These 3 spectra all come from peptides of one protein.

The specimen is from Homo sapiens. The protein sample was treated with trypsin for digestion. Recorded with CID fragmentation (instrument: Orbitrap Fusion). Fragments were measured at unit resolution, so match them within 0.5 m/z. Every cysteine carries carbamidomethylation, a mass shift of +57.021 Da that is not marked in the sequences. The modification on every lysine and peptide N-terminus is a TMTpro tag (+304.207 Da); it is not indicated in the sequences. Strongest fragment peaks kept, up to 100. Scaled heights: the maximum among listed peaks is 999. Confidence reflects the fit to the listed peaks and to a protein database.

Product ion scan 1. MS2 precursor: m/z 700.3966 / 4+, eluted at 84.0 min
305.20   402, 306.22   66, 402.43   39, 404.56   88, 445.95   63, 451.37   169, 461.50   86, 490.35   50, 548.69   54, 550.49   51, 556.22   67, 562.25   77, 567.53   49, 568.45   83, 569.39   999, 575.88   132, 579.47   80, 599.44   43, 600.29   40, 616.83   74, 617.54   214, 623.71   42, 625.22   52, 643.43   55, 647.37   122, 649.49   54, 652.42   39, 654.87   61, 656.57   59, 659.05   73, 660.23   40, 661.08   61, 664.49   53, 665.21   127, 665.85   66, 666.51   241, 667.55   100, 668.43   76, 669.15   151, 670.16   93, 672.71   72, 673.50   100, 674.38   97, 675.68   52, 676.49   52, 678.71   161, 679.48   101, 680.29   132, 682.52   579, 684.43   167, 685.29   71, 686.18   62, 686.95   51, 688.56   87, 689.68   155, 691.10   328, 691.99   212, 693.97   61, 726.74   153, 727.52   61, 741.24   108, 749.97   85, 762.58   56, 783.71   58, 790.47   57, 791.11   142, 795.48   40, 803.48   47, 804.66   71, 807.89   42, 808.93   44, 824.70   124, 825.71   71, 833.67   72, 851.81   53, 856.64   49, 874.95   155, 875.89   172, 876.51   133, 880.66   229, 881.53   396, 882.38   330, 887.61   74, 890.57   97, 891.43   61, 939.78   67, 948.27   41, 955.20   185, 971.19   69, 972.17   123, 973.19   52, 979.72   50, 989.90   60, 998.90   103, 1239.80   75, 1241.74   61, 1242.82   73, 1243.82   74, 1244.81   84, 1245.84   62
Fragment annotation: 451.37 is y1 | 579.47 is y2 | 666.51 is y3 | 803.48 is y4 | 461.50 is b3 2+ | 575.88 is b6 2+ | 669.15 is b8 2+ | 726.74 is b9 2+ | 955.20 is b13 2+ | 998.90 is b14 2+ | 881.53 is b12-H2O 2+ | 890.57 is y5 or b12 2+ | 667.55 is y3 iso1
Proposed sequence: KALGGDVSDQSLESHSQK, 0.99

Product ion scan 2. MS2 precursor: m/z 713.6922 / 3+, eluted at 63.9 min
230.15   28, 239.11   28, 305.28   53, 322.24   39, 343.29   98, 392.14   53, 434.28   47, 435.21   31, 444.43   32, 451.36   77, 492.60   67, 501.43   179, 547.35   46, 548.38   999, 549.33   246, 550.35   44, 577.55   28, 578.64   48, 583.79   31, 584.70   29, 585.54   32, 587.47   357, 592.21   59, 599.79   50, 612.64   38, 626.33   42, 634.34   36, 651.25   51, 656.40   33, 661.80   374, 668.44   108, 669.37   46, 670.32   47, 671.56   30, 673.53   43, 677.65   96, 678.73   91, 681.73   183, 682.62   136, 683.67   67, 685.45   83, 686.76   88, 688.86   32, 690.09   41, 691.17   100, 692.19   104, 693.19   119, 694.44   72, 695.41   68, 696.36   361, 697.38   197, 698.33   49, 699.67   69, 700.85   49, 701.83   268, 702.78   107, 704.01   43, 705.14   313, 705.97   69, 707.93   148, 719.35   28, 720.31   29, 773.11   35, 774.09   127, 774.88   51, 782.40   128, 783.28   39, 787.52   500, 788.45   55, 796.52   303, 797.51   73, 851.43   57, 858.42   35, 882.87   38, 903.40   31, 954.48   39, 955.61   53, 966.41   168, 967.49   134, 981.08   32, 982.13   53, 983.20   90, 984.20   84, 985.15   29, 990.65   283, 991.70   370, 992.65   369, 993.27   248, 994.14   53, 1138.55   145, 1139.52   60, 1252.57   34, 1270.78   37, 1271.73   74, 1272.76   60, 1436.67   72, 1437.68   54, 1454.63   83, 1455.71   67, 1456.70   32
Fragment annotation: 451.36 is y1 | 548.38 is y2 | 685.45 is y3 | 343.29 is y3 2+ | 501.43 is y6 2+ | 587.47 is y8 2+ | 592.21 is b3 | 720.31 is b4 | 851.43 is b5 | 966.41 is b6 | 1138.55 is b8 | 1252.57 is b9 | 677.65 is b10 2+ | 1454.63 is b11 | 796.52 is b12 2+ | 434.28 is y1-NH3 | 1436.67 is b11-H2O | 787.52 is b12-H2O 2+ | 668.44 is y3-NH3 or b10-H2O 2+ | 701.83 is y10-NH3 2+ or y10-H2O 2+ | 707.93 is parent-H2O 3+ | 549.33 is y2 iso1 | 1139.52 is b8 iso1 | 1437.68 is b11-H2O iso1 | 1455.71 is b11 iso1
Proposed sequence: ASEQMDGDNTTHPK, 0.99

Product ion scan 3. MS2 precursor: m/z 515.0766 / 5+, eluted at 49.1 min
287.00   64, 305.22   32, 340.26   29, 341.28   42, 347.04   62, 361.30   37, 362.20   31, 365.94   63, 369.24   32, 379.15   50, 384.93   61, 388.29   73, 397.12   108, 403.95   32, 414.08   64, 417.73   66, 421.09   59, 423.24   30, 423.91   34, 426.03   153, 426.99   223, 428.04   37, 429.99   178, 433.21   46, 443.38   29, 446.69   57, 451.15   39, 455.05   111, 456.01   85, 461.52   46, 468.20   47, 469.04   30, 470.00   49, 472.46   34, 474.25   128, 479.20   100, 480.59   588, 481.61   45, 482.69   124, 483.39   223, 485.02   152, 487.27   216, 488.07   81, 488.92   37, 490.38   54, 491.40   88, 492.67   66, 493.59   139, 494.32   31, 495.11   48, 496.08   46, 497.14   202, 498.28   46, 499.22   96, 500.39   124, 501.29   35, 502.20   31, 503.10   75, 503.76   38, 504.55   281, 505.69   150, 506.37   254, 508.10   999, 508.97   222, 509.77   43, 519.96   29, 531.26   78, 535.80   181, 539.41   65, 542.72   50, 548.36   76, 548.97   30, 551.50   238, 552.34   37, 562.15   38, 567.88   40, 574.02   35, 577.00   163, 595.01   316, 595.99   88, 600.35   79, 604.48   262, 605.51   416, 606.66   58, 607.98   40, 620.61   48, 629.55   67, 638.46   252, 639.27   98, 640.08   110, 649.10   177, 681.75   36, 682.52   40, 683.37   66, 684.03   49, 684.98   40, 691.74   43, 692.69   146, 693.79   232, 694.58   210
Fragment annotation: 595.01 is y8 2+ | 638.46 is y9 2+ | 426.99 is b2 2+ | 491.40 is b3 2+ | 577.00 is b6 2+ | 605.51 is b7 2+ | 649.10 is b8 2+ | 692.69 is b9 2+
Proposed sequence: KDEGGGGSSSQDHGGRK, 0.98

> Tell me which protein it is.
G patch domain-containing protein 8 (GPATCH8, Q9UKJ3).